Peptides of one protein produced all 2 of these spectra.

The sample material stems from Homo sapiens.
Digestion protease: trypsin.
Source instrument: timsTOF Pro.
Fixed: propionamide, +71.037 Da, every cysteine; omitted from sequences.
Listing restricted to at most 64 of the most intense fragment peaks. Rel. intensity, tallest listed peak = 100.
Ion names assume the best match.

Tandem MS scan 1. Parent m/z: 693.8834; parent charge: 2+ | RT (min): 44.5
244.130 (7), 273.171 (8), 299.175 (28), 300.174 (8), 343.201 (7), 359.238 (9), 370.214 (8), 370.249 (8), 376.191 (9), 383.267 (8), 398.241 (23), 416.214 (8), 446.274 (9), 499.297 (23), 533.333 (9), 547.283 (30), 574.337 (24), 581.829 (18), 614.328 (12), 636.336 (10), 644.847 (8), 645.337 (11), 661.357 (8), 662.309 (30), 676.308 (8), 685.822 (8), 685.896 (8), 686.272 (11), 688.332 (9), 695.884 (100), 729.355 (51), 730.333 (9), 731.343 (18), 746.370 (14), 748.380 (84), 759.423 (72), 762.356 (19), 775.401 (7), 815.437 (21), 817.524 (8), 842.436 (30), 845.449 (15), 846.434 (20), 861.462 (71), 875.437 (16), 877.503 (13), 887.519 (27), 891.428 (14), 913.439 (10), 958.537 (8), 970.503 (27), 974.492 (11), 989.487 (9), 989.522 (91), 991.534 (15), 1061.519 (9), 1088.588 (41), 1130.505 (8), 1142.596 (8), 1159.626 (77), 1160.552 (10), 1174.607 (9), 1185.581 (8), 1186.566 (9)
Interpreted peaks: y3 (359.238), y4 (446.274), y5 (574.337), y6 (748.380), y7 (861.462), y8 (989.522), y9 (1088.588), y10 (1159.626), b3 (299.175), b4 (398.241), y10-NH3 (1142.596), a4 (370.249)
Candidate peptides:
* VQAVQLCQSALR (99%)

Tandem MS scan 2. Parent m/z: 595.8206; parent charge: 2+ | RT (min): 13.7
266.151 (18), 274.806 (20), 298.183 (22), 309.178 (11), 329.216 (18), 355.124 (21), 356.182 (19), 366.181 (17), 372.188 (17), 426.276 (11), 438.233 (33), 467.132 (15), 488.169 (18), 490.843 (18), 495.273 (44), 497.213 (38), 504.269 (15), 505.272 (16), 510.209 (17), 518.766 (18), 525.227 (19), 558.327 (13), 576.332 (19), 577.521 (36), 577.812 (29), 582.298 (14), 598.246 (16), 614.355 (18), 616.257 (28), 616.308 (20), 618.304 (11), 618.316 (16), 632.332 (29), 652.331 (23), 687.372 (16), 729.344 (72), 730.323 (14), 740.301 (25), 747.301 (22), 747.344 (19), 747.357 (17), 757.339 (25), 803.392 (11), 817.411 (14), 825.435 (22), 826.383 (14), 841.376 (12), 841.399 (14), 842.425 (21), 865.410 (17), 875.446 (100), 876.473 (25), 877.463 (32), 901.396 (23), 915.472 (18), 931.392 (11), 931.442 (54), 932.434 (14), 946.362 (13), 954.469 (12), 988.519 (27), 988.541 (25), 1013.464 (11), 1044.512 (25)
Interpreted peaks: y4 (504.269), y5 (632.332), y6 (747.357), y7 (875.446), y7++ (438.233), y8 (988.541), b6 (687.372), b8 (931.442), b9 (1044.512), y6-H2O (729.344), y6-NH3 (730.323), b3-H2O (298.183), b4-H2O (426.276), int(KDQ) (372.188), int(DQED) (488.169)
Candidate peptides:
* TTIKDQEDLK (99%)

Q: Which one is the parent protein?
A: Nesprin-1 (SYNE1, Q8NF91).